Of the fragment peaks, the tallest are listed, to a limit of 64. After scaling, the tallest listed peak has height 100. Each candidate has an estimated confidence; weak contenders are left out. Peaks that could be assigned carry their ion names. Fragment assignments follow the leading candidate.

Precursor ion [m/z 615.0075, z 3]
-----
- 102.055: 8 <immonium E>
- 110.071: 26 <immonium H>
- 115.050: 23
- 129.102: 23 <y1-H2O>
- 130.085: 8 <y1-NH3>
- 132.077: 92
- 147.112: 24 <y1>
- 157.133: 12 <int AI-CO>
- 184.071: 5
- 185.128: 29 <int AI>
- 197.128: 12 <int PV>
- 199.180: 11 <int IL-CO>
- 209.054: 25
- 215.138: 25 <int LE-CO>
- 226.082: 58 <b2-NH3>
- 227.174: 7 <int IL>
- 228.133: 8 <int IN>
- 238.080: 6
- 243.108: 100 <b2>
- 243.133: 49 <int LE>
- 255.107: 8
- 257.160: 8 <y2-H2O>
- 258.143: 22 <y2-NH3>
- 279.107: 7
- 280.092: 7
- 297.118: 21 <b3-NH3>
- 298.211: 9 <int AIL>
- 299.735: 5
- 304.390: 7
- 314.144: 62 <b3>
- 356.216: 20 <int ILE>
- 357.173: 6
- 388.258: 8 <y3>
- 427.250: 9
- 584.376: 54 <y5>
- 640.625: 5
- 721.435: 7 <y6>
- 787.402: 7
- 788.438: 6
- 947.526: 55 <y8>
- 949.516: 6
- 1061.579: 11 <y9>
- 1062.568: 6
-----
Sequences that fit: {"NQAILEINPEHPVIQK": "99%"}
Modifications: none
Chemical formula: C82H135N23O25
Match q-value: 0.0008
Neutral mass: 1842.001 Da
Order taken from the database: N1-Q2, I4-I7, P9-E10, P12-V13, I14-Q15

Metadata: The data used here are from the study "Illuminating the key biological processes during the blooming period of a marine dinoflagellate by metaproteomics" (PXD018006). The biological source of the sample is Prorocentrum donghaiense. The sample: material: cells (field phytoplankton); setting: coastal sea, dinoflagellate bloom area; extract: tryptic peptides, high-pH reversed-phase fraction. Protein digestion was performed with trypsin. Peptides were fragmented with HCD and the spectra were recorded on Q Exactive HF.